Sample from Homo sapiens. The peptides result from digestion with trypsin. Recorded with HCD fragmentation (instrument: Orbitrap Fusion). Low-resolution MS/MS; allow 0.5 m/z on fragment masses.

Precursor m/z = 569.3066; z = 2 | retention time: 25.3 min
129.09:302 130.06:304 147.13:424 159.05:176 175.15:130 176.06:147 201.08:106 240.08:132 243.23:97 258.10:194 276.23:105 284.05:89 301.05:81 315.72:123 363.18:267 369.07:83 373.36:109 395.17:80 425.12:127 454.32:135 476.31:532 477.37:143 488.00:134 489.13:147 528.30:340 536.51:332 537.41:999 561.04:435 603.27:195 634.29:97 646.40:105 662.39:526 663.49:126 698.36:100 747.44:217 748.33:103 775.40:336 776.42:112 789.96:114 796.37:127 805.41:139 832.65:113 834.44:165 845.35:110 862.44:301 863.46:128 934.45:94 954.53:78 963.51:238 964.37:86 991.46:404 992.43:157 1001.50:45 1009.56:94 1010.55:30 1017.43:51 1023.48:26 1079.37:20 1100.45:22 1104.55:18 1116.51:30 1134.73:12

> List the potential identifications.
RVGYWLSEK [almost certain, 99%]

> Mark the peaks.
{"y1": 147.13, "y2": 276.23, "y3": 363.18, "y4": 476.31, "y5": 662.39, "b6": 775.40, "b7": 862.44, "b8": 991.46, "y1-NH3": 130.06, "y2-H2O": 258.10, "b7-NH3": 845.35, "a1": 129.09, "a6": 747.44, "a7": 834.44, "y8-H2O or a8": 963.51, "imm(W)": 159.05, "y4 isotope": 477.37, "y5 isotope": 663.49, "b6 isotope": 776.42, "b7 isotope": 863.46, "b8 isotope": 992.43}

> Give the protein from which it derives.
Inositol-tetrakisphosphate 1-kinase (ITPK1, Q13572), residues 9 to 17.

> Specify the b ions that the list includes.
b6, b7 and b8.